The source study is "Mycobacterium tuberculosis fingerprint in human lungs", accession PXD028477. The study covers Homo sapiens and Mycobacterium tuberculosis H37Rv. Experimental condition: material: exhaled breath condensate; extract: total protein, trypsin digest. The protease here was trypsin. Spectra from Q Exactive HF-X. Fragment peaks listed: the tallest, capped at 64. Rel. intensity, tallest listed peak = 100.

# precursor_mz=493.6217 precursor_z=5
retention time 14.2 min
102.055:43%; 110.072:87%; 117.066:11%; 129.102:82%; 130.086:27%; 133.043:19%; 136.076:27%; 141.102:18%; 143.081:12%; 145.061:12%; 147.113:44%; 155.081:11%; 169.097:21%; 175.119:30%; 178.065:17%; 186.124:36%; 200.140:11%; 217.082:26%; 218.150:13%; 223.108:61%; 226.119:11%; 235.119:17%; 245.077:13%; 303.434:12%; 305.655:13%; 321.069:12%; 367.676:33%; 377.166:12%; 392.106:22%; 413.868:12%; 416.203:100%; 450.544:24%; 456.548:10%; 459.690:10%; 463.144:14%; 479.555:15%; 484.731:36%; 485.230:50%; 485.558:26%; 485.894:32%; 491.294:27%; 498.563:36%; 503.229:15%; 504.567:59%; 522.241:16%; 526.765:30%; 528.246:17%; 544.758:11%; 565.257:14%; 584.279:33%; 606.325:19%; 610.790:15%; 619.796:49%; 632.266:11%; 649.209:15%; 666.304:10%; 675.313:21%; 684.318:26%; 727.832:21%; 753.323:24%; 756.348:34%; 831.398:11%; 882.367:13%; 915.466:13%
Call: SYK[Carbamidomethyl]MADEAGSEADHEGTHSTKR (prob. 70%); alternatively [Carbamidomethyl]-SYKMADEAGSEADHEGTHSTKR (prob. 10%)
These differ only in where the modification sits.
Marked peaks (first sequence):
imm H	110.072
a2	223.108
y14^3+	504.567
y11^2+	619.796
imm E	102.055
y14^2+	756.348
y10^2+	584.279
y13^3+ 13C	485.894
y9^2+	526.765
y1	175.119
y4	491.294
imm Y	136.076
y12^2+	684.318
y13^3+	485.558
b6	753.323
y12-H2O^2+	675.313
y13^2+	727.832
y15^3+	528.246
K[Carbamidomethyl]MAD internal	503.229
y11-H2O^2+	610.790
b7	882.367
y8	915.466
b6^2+	377.166
y12^3+	456.548